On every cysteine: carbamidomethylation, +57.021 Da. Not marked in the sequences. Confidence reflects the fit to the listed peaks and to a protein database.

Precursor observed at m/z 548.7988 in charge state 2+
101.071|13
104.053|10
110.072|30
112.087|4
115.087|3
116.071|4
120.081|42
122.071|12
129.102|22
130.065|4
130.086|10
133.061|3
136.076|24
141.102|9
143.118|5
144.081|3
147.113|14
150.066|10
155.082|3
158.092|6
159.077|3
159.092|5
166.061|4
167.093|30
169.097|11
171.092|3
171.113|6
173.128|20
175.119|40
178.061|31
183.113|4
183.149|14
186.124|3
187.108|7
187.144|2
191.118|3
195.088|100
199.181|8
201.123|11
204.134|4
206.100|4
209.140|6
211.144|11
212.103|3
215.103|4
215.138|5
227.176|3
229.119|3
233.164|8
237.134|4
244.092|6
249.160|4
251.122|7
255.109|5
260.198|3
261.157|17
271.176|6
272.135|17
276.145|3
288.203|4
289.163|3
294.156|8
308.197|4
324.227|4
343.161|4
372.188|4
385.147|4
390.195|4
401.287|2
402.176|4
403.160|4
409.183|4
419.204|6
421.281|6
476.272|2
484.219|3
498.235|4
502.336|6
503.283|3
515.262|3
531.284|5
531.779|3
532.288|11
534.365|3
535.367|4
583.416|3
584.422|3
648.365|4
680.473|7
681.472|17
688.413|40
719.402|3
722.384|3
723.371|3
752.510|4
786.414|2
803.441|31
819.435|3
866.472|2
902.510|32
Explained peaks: H immonium 110.07, R-NH3 immonium 112.09, y1-NH3 158.09, W immonium 159.09, a2 167.09, y1 175.12, b2 195.09, y2-NH3 271.18, b3-H2O 276.15, y2 288.20, b3 294.16, y3 401.29, internal DWT 403.16, b4 409.18, y4 502.34, y5 688.41, y6-NH3 786.41, y6 803.44, y7 902.51
Candidates, best first:
* GHVDWTIIR, probability 0.99
Mods: none; Calculated mass: 1095.5825 Da; Precursor error: +0.5 ppm; Explained intensity: 39%; Bond coverage: 7 of 8; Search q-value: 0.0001; Protein: Allantoicase (alc-1, P18407); Residues: 251-259

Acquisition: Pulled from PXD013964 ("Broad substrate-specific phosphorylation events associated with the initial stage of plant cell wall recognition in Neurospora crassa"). The analysed material came from Neurospora crassa. Recorded for this sample: strain: FGSC 2489; genotype: wild type; medium: Vogel's salts, pre-grown on 2% sucrose; treatment: glucomannodextrins; dose: 2 mM; time: 2 minute. The protease here was trypsin. Analysis was carried out on Q Exactive.